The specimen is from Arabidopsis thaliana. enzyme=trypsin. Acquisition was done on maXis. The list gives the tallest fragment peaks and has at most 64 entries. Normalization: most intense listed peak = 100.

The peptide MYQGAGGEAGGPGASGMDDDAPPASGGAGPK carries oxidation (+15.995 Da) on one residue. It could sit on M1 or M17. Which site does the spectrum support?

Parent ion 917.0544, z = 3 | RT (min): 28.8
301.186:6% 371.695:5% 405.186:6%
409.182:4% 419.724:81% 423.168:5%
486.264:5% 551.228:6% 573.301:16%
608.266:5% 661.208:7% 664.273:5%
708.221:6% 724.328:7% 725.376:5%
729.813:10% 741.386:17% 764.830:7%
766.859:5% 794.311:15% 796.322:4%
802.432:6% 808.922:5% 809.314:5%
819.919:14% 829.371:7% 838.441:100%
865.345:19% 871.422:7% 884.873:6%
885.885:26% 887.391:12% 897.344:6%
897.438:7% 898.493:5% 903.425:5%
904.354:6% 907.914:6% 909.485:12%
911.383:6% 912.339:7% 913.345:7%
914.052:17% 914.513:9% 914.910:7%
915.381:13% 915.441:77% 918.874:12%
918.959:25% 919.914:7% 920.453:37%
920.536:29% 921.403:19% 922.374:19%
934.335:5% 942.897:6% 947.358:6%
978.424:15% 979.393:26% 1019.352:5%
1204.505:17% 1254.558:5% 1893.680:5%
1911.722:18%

Checked against y20++ at 885.885, b10 at 922.374 and b11 at 979.393: M17 fits, no fit for M1. Answer: M17 (MYQGAGGEAGGPGASGM[Oxidation]DDDAPPASGGAGPK).

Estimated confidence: near certain, 99%
Ion assignments:
838.441,y10
419.724,y10++
979.393,b11
885.885,y20++
922.374,b10
865.345,b9
1911.722,b21
741.386,y9
1204.505,b14
573.301,y7
794.311,b8
978.424,y23++
909.485,y11
729.813,y16++
551.228,b5
911.383,parent-NH3+++
942.897,y22++
301.186,y3
904.354,b10-H2O
1254.558,y14
423.168,b3
486.264,y6
1893.680,b21-H2O